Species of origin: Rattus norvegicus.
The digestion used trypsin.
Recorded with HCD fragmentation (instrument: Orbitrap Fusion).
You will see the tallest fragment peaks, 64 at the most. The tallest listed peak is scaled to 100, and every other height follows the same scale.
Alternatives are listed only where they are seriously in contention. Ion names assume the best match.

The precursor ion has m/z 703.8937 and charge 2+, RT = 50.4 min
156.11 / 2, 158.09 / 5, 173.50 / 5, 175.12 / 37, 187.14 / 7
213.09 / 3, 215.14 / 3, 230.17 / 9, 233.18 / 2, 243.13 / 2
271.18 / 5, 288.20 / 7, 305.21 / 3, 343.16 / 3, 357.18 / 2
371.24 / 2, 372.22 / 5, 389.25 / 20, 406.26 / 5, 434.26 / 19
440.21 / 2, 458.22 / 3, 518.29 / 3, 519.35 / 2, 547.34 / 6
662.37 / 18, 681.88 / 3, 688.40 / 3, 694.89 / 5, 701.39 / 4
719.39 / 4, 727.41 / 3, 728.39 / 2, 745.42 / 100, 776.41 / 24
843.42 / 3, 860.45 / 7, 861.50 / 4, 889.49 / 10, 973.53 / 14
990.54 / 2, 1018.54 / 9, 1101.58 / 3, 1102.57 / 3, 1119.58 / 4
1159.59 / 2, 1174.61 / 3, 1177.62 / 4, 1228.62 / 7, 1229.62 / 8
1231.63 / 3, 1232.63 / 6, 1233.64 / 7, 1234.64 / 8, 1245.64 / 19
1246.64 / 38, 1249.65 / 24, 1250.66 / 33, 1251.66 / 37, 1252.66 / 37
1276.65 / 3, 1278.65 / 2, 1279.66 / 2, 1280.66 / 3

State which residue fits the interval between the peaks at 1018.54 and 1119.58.
The distance between the peaks is 101.04, which fits the residue mass of threonine (T), 101.05.

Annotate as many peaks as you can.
{"y1 +R": 175.12, "y2 +I": 288.20, "y3 +T": 389.25, "y4 +E": 518.29, "y6 +GL": 688.40, "y7 +G": 745.42, "y8 +D": 860.45, "y9 +I": 973.53, "b1 +(tmtpro)-E": 434.26, "b2 +I": 547.34, "b3 +D": 662.37, "b4 +G": 719.39, "b5 +G": 776.41, "b6 +L": 889.49, "b7 +E": 1018.54, "b8 +T": 1119.58, "y1-NH3": 158.09, "y2-NH3": 271.18, "y3-H2O": 371.24, "y3-NH3": 372.22, "y7-H2O": 727.41, "y7-NH3": 728.39, "y8-NH3": 843.42, "b8-H2O": 1101.58, "a1": 406.26, "a2": 519.35, "a6": 861.50, "a7": 990.54, "precursor-H2O²⁺": 694.89, "int. TI-CO": 187.14, "int. TI": 215.14, "int. LE": 243.13, "int. IDGG": 343.16, "int. GGLE": 357.18, "tag ion": 305.21, "b8-H2O+i": 1102.57}

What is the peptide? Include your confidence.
{"(tmtpro)-EIDGGLETIR": "99%"}

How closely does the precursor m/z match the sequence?
By calculation the m/z is 703.8942, which means an error of -0.6 ppm.

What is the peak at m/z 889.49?
m/z 889.49 is identified as b6, representing the first 6 residues (EIDGGL), charge 1+.

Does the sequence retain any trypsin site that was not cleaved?
No missed sites.